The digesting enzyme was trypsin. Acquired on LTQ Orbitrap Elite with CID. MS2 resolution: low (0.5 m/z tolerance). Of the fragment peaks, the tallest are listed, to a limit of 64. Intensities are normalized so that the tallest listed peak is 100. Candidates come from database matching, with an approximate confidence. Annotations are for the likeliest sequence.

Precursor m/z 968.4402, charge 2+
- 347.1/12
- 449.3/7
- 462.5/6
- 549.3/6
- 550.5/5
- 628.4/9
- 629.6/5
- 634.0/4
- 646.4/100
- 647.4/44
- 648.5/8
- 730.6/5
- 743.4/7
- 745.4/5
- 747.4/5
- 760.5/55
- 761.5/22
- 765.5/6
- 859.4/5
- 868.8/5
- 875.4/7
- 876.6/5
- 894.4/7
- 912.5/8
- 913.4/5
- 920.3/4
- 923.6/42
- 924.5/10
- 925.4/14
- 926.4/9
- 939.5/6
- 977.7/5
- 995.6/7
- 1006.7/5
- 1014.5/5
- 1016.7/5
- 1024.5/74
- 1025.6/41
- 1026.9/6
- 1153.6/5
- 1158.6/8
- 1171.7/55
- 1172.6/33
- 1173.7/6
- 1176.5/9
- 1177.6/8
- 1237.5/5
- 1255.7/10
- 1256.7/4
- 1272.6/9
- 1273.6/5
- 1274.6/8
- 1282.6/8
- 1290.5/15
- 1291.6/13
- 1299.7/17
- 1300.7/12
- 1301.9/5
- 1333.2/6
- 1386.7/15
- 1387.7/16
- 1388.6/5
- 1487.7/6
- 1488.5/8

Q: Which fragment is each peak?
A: y3 347.1 | b4 449.3 | y5 549.3 | y6-H2O 628.4 | y6 646.4 | y6 13C 647.4 | y7-NH3 743.4 | b7-H2O 747.4 | y7 760.5 | y7 13C 761.5 | b7 765.5 | b8-H2O 894.4 | b8 912.5 | b8 13C 913.4 | y8 923.6 | y8 13C 924.5 | b9-H2O 995.6 | y9 1024.5 | y9 13C 1025.6 | y10-H2O 1153.6 | b10-H2O 1158.6 | y10 1171.7 | y10 13C 1172.6 | b10 1176.5 | b10 13C 1177.6 | b11-H2O 1272.6 | y11-NH3 1282.6 | b11 1290.5 | b11 13C 1291.6 | y11 1299.7 | y11 13C 1300.7 | y12 1386.7 | b12 1387.7 | b12 13C 1388.6 | y13 1487.7

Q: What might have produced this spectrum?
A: YGLDTSQFTYNPSDATR - 99%

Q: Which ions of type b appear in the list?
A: b4, b7, b8, b10, b11 and b12.

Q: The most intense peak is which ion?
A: Assignment for m/z 646.4: y6, i.e. the last 6 residues (PSDATR), charge 1+.